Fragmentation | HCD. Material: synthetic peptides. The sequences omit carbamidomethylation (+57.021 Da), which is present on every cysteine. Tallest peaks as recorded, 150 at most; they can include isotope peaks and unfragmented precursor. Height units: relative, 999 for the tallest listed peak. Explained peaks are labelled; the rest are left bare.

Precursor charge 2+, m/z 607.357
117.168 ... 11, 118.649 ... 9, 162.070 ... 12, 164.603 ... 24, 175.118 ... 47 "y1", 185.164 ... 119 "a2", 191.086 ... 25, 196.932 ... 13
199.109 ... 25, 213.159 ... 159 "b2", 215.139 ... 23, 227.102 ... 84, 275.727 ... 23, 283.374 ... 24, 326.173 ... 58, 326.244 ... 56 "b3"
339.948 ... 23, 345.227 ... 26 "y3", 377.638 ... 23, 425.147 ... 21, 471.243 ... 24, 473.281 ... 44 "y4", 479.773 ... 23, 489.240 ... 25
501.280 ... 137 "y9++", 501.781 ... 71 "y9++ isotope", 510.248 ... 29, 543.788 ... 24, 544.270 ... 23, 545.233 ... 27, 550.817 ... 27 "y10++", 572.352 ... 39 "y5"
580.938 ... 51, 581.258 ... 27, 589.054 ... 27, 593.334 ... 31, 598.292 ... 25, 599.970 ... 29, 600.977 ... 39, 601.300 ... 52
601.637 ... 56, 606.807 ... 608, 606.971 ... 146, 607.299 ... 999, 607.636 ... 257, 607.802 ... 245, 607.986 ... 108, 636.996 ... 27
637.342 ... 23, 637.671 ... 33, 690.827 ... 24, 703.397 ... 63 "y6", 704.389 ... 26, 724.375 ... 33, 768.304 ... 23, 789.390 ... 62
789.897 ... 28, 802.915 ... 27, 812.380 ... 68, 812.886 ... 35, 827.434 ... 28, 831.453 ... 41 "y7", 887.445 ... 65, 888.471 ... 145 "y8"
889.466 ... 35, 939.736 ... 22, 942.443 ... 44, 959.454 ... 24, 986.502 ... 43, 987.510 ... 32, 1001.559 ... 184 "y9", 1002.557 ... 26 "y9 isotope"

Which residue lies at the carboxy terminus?
Arginine, i.e. R.

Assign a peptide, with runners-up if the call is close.
LVLGQMVQAVR (0.99)

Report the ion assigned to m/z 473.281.
m/z 473.281 is identified as y4, representing the last 4 residues (QAVR), charge 1+.

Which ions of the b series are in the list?
b2 and b3.